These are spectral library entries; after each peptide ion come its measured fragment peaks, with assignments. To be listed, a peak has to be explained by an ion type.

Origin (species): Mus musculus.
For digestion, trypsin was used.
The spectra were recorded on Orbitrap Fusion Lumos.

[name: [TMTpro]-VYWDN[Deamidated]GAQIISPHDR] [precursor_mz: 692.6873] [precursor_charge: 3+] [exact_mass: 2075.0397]
idx	mz	I(rel)	label
1	110.07	18	H immonium
2	136.08	17	Y immonium
3	158.09	7	y1-NH3
4	159.09	100	W immonium
5	175.12	46	y1
6	305.21	33	intact tag
7	376.29	11	a1
8	404.28	50	b1
9	507.23	10	y4-NH3
10	524.26	34	y4
11	539.35	7	a2
12	567.35	55	b2
13	611.29	38	y5
14	724.37	52	y6
15	753.42	13	b3
16	837.46	28	y7
17	868.45	34	b4
18	948.49	9	y8-NH3
19	965.51	9	y8
20	983.48	9	b5
21	1040.50	16	b6
22	1111.54	13	b7
23	1208.60	8	y11
24	1239.59	10	b8
Reliability: 99%

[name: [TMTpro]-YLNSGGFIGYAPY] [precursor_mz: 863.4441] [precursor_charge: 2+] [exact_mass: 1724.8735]
idx	mz	I(rel)	label
1	120.08	42	F immonium
2	136.08	31	Y immonium
3	141.10	6	internal AP-CO
4	169.10	7	internal AP
5	182.08	3	y1
6	193.10	5	internal GY-CO
7	221.09	3	internal GY
8	228.13	2	internal LN
9	279.13	100	y2
10	305.21	15	intact tag
11	350.17	5	y3
12	440.28	12	a1
13	468.28	35	b1
14	553.37	2	a2
15	581.36	24	b2
16	695.40	23	b3
17	754.44	4	a4
18	764.42	6	b4-H2O
19	782.44	15	b4
20	821.45	7	b5-H2O
21	839.46	13	b5
22	879.45	5	b6-NH3
23	896.48	89	b6
24	1015.55	29	a7
25	1026.52	4	b7-NH3
26	1043.55	54	b7
27	1156.63	11	b8
28	1213.65	19	b9
29	1348.72	5	a10
30	1376.71	3	b10
Reliability: 99%

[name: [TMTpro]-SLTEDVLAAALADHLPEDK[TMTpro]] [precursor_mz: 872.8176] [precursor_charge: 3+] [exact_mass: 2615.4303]
idx	mz	I(rel)	label
1	110.07	44	H immonium
2	223.15	9	internal HL-CO
3	227.10	8	internal PE
4	245.08	6	internal ED
5	251.15	7	internal HL
6	253.09	7	internal DH
7	305.21	40	intact tag
8	324.13	6	internal ADH
9	366.18	6	internal DHL
10	392.25	8	b1
11	451.32	100	y1
12	505.33	12	b2
13	566.35	15	y2
14	606.38	12	b3
15	735.42	8	b4
16	792.44	100	y4
17	850.45	78	b5
18	905.52	11	y5
19	949.51	97	b6
20	1062.60	61	b7
21	1133.63	53	b8
22	1204.67	30	b9
23	1275.71	20	b10
24	1574.86	12	b13
Reliability: 99%